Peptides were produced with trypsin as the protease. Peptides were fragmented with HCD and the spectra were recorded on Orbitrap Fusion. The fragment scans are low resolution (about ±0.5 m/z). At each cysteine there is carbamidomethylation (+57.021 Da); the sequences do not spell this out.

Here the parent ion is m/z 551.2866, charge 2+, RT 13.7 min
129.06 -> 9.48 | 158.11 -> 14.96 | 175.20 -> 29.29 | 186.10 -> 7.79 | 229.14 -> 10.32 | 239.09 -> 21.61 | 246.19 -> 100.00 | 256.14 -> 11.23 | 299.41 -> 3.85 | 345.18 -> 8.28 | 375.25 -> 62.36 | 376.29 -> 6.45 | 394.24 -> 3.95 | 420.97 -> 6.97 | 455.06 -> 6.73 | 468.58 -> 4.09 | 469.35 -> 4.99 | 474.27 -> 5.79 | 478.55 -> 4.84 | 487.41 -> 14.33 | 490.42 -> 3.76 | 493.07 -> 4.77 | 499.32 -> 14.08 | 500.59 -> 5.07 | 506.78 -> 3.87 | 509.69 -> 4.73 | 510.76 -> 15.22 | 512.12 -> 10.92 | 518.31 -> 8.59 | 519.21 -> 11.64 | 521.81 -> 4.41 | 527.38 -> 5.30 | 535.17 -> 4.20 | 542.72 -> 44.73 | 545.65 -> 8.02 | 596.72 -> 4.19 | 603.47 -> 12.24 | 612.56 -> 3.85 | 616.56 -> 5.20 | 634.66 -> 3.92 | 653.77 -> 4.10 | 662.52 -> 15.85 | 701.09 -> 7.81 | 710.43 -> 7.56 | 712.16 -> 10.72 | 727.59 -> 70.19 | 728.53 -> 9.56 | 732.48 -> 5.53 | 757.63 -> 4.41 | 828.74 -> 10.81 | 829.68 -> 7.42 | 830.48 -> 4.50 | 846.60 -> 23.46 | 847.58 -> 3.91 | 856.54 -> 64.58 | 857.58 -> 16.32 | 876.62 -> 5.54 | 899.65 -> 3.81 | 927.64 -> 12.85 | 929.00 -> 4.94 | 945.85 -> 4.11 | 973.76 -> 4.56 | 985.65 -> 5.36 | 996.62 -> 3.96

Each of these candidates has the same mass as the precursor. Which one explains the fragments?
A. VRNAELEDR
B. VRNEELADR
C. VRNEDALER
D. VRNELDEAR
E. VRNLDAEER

Answer D: VRNELDEAR. Matched b and y ion counts: 5 for A, 8 for B, 7 for C, 13 for D and 6 for E.

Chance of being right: 0.99
Fragment ions: {"158.11": "y_1-NH3", "175.20": "y_1", "229.14": "y_2-NH3", "239.09": "b_2-NH3", "246.19": "y_2", "256.14": "b_2", "375.25": "y_3", "376.29": "y_3 M+1", "490.42": "y_4", "499.32": "b_4", "542.72": "precursor-H2O++", "603.47": "y_5", "612.56": "b_5", "710.43": "b_6-NH3", "727.59": "b_6", "728.53": "b_6 M+1", "732.48": "y_6", "846.60": "y_7", "847.58": "y_7 M+1", "856.54": "b_7", "857.58": "b_7 M+1", "927.64": "b_8", "985.65": "y_8-NH3"}